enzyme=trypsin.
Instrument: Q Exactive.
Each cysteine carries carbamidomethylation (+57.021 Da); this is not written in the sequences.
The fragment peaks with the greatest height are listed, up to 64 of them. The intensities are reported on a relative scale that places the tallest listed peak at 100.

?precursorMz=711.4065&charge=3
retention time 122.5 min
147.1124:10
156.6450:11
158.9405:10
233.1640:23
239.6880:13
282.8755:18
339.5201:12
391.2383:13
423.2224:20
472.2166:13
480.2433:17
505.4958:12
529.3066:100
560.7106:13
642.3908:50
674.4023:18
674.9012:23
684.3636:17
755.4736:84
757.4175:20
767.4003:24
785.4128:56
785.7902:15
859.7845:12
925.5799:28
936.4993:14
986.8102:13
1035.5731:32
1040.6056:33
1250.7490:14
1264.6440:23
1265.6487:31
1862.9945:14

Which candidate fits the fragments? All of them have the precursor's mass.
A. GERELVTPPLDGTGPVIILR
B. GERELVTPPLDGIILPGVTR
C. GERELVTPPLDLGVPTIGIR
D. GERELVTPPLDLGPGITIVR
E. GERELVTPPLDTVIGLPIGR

B
Match counts for b and y ions: 8 for A, 11 for B, 8 for C, 8 for D and 7 for E.

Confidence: firm, 99%
Fragment annotation: 529.3066 = y5, 642.3908 = y6, 755.4736 = y7, 925.5799 = y9, 1040.6056 = y10, 1250.7490 = y12, 674.4023 = y13 2+, 472.2166 = b4, 684.3636 = b6, 785.4128 = b7, 1264.6440 = b12, 767.4003 = b7-H2O, 757.4175 = a7, 423.2224 = PPLD internal, 480.2433 = PPLDG internal, 674.9012 = y13 2+ M+1, 1265.6487 = b12 M+1